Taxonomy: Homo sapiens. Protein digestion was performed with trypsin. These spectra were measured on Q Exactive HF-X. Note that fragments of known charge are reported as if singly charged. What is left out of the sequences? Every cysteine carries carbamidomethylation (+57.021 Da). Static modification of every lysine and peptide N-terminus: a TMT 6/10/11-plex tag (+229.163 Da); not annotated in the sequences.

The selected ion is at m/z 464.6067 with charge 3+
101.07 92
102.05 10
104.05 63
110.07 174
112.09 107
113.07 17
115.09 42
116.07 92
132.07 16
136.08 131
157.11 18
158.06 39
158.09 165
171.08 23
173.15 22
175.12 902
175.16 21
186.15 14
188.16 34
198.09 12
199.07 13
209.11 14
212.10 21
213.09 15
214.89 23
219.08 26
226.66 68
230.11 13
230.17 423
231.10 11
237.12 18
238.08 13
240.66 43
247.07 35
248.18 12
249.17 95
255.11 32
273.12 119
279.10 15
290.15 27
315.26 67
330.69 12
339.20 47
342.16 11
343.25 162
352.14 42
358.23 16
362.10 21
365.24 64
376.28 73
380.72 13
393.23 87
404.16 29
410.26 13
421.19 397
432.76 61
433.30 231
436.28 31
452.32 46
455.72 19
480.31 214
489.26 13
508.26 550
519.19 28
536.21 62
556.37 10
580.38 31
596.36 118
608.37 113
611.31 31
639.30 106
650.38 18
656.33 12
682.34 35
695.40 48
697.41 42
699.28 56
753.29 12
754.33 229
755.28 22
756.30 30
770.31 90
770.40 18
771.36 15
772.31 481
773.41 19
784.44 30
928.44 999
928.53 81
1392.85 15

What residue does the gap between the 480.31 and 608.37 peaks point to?
The gap equals 128.06 and corresponds to glutamine (Q), which has a residue mass of 128.06.

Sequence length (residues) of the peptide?
8 residues long.

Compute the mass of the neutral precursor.
The neutral mass is 1390.798 Da, from (m/z − 1.00728) × 3.

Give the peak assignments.
376.28 → y1 +K
433.30 → y2 +G
596.36 → y3 +Y
697.41 → y4 +T
784.44 → y5 +S
343.25 → b1 +I
480.31 → b2 +H
240.66 → b2(2+)
608.37 → b3 +Q
695.40 → b4 +S
339.20 → b4-18(2+)
315.26 → a1
452.32 → a2
580.38 → a3
101.07 → Q immonium
110.07 → H immonium
136.08 → Y immonium
230.17 → cleaved tag

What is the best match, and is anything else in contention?
IHQSTYGK
Confidence: secure, 99%
Not ruled out: n/a

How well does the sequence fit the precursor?
theoretical_mz=464.6064; error=+0.6 ppm.